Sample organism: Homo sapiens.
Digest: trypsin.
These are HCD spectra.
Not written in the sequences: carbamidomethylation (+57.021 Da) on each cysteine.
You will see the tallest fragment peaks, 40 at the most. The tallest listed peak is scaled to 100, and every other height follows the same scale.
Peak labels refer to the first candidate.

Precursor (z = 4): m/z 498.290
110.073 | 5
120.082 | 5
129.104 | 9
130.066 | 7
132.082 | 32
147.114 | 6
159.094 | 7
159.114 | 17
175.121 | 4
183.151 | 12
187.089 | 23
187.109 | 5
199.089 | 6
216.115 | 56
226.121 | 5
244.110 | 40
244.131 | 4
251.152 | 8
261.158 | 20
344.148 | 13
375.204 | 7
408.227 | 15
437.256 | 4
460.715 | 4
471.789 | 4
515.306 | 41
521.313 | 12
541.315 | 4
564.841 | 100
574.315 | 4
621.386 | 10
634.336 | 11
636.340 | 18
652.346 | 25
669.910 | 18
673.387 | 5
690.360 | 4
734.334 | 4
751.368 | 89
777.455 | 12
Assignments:
564.841  y10²⁺
216.115  int WG-CO
515.306  y9²⁺
244.110  int WG
652.346  b6
669.910  y12²⁺
159.114  a2
777.455  y14²⁺
634.336  b6-H2O
621.386  y11²⁺
251.152  int LH
375.204  b7²⁺
159.094  imm. W
187.109  b2
226.121  int QP
673.387  y6
110.073  imm. H
437.256  b4
574.315  y5
471.789  y8²⁺
175.121  y1
Peptide call: SVLHSQPIVSIRVWGVGR
Est. probability: 90%
Formula: C90H148N28O23
Monoisotopic mass: 1989.1272 Da
Share of listed intensity explained: 57%
From protein: Amyloid beta precursor protein binding family B member 2 (APBB2, Q92870)
Position in protein: 488-505
Organism: Homo sapiens
Precursor neutral mass: 1989.131 Da
Order not fixed by the main ion series: S1-V2, L3-H4, S5-Q6, I11-R12, W14-G17